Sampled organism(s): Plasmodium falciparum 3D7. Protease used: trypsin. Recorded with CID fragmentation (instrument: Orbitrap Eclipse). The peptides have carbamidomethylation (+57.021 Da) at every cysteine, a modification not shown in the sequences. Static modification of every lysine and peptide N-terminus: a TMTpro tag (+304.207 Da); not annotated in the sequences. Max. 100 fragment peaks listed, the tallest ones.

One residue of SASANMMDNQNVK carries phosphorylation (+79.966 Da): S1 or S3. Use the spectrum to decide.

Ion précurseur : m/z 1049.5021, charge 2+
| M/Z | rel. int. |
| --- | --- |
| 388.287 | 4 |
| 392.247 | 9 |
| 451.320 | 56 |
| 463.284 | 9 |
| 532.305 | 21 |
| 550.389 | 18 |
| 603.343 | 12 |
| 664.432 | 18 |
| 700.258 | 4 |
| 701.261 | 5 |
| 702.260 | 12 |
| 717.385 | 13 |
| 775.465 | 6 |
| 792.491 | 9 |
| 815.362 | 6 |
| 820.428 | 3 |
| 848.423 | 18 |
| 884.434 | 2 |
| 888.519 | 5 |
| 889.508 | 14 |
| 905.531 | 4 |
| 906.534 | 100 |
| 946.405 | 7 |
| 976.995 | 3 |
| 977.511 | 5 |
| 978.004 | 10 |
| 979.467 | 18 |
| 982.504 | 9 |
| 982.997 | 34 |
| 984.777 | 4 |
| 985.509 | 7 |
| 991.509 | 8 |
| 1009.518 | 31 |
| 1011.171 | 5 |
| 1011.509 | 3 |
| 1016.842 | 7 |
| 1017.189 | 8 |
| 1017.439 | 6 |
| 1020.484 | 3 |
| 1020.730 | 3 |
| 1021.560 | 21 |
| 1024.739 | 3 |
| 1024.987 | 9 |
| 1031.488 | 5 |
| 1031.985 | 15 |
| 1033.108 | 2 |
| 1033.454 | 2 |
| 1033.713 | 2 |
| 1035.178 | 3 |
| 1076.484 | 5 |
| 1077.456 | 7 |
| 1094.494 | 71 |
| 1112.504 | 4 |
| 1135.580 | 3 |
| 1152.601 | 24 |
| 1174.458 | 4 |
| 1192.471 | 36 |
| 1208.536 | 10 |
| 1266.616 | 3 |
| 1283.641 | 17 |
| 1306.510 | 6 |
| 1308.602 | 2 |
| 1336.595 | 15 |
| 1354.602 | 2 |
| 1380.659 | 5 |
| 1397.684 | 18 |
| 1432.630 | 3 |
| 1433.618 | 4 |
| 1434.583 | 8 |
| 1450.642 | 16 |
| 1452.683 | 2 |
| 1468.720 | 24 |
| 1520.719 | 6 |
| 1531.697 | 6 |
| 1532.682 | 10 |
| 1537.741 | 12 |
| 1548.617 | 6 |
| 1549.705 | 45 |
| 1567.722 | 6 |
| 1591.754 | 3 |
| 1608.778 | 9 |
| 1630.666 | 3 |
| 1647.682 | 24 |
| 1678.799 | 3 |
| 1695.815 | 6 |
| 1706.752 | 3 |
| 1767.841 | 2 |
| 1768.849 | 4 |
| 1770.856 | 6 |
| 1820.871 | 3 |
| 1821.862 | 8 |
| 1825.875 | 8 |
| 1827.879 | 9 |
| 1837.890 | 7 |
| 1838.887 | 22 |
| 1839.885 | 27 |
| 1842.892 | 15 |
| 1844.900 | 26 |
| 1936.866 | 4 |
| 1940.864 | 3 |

The site is S3, and the peptide is written SAS[Phospho]ANMMDNQNVK. Evidence: b1+ at 392.247, b2+ at 463.284 and y12+ at 1706.752. Fits S3. Does not fit S1.

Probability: 99%
Assignments:
m/z 906.534: y5+
m/z 1094.494: b8-H3PO4+
m/z 451.320: y1+
m/z 1549.705: b12-H3PO4+
m/z 1192.471: b8+
m/z 1468.720: y10+
m/z 1152.601: y7+
m/z 1647.682: b12+
m/z 1021.560: y6+
m/z 532.305: b3-H3PO4+
m/z 664.432: y3+
m/z 979.467: b7-H3PO4+
m/z 1397.684: y9+
m/z 848.423: b6-H3PO4+
m/z 550.389: y2+
m/z 1283.641: y8+
m/z 1450.642: b11-H3PO4+
m/z 1336.595: b10-H3PO4+
m/z 889.508: y5-NH3+
m/z 717.385: b5-H3PO4+
m/z 603.343: b4-H3PO4+
m/z 1537.741: y11-H3PO4+
m/z 1208.536: b9-H3PO4+
m/z 1608.778: y12-H3PO4+
m/z 392.247: b1+
m/z 792.491: y4+
m/z 463.284: b2+
m/z 1434.583: b10+
m/z 946.405: b6+
m/z 1306.510: b9+
m/z 775.465: y4-NH3+
m/z 815.362: b5+
m/z 1548.617: b11+
m/z 1380.659: y9-NH3+
m/z 1174.458: b8-H2O+
m/z 1266.616: y8-NH3+
m/z 1630.666: b12-NH3+
m/z 1706.752: y12+
m/z 1135.580: y7-NH3+